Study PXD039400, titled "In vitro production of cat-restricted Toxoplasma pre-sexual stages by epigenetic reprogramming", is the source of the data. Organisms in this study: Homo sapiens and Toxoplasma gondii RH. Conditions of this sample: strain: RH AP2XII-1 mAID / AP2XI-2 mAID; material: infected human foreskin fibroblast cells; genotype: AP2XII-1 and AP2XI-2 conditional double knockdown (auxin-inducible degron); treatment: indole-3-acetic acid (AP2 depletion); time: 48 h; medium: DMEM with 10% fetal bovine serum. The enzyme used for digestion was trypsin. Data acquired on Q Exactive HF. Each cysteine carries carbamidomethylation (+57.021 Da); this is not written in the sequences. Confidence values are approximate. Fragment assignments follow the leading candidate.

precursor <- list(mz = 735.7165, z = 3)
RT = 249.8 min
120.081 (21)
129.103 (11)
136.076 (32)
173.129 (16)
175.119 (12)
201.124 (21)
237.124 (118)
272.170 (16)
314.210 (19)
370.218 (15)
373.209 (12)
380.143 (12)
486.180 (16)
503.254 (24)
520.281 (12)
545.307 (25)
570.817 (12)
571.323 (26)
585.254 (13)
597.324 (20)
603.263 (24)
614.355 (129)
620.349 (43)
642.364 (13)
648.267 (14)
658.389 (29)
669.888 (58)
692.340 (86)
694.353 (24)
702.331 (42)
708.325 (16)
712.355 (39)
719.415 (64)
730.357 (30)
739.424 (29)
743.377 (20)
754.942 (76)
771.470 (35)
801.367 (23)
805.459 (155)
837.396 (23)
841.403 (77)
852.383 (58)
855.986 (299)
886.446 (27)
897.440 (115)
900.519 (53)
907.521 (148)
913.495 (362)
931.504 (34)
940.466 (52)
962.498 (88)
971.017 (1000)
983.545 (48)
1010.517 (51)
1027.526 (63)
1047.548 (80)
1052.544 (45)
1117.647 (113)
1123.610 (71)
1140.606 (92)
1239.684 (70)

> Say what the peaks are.
y1 at 175.119, y2 at 272.170, y4 at 614.355, y8 at 1027.526, y9 at 1140.606, y9^2 at 570.817, y10 at 1239.684, y10^2 at 620.349, y11^2 at 669.888, y12^2 at 719.415, y13^2 at 754.942, y14^2 at 805.459, y15^2 at 855.986, y16^2 at 913.495, y17^2 at 971.017, y18^2 at 1052.544, b3 at 380.143, y4-17 at 597.324, y5-17 at 712.355, y7-17 at 897.440, y8-17 at 1010.517, y9-17 at 1123.610, y17-17^2 at 962.498, a2 at 237.124, TTAV internal at 373.209, imm(Y) at 136.076

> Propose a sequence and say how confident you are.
{"TYDDTTAVVVLLGQDWRPR": "near certain, 99%"}

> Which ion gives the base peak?
m/z: 971.017 | Ion: y17^2 | Description: the last 17 residues (DDTTAVVVLLGQDWRPR), charge 2+

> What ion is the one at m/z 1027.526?
m/z 1027.526 is labelled y8, which refers to the last 8 residues (LGQDWRPR), charge 1+.

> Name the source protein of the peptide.
Protein phosphatase 2C domain-containing protein (BN1205_071150, B9QLY3, Toxoplasma gondii), residues 875 to 893.

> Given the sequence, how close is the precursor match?
Taking 735.7148 as the calculated m/z, the error equals +2.3 ppm.